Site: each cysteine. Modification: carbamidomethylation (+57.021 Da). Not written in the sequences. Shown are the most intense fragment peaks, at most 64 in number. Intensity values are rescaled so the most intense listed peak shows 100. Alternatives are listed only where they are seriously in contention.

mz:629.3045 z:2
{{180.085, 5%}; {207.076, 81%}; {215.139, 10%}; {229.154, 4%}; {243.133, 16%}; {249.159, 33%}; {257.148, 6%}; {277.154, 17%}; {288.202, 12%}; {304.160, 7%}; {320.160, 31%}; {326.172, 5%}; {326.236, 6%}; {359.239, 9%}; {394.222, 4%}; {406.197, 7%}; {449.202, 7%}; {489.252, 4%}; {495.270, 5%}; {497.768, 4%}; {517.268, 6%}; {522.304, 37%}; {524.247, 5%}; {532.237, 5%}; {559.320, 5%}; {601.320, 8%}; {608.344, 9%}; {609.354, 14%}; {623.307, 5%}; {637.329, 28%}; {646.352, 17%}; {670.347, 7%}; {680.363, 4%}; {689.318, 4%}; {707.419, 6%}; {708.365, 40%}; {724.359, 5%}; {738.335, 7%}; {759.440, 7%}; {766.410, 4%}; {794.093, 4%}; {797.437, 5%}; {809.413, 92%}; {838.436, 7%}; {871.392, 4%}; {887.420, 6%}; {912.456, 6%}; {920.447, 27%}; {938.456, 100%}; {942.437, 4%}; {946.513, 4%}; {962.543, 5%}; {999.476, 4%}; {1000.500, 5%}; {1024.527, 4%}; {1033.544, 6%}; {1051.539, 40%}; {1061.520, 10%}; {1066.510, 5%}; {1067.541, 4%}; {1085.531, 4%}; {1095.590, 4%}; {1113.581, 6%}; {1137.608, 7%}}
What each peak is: 288.202 is y2 +IR | 359.239 is y3 +A | 522.304 is y4 +Y | 637.329 is y5 +D | 708.365 is y6 +A | 809.413 is y7 +T | 938.456 is y8 +E | 1051.539 is y9 +L | 207.076 is b1 +(carb)-Y | 320.160 is b2 +L | 449.202 is b3 +E | 920.447 is y8-18 | 517.268 is y9-18^2 | 532.237 is b4-18 | 215.139 is internal LE-28 | 243.133 is internal LE
ID: (carb)-YLETADYAIR [0.99]
Modified residues: carbamylation on the N-terminus; Calculated mass: 1256.6037 Da; Precursor error: -7.4 ppm; Bonds covered: 8 of 9; Organism: Homo sapiens; Stretches of unproven order: I9-R10

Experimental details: Sample source (organism): Homo sapiens. Recorded for this sample: strain: BT-474; material: cultured breast cancer cells; extract: full proteome, hydrophilic strong anion exchange fractionation; fraction: 21. The proteins underwent trypsin digestion. Fragmentation: HCD.